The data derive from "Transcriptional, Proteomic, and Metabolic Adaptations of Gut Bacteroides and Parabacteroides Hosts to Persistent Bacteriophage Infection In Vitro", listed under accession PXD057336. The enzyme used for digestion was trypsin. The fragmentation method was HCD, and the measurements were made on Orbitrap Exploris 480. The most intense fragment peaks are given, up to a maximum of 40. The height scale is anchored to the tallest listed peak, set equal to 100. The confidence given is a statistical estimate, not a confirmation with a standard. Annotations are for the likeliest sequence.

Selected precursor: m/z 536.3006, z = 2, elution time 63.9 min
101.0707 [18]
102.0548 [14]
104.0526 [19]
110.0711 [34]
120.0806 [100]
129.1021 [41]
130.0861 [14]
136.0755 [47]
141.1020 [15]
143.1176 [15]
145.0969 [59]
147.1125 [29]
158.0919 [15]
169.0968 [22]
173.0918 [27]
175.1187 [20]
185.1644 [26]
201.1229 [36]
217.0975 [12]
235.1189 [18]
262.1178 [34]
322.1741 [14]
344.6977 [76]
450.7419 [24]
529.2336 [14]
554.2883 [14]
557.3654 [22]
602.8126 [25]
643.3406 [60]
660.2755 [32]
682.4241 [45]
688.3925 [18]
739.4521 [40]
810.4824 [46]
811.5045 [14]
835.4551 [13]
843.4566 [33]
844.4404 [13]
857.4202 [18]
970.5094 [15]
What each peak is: y1 175.12, y6 682.42, y7 739.45, y8 810.48, b2 262.12, y1-NH3 158.09, F immonium 120.08
First choice: FNAGPSILPR (confidence 0.80); alternatively other (confidence 0.20)
Observed mass: 1070.587 Da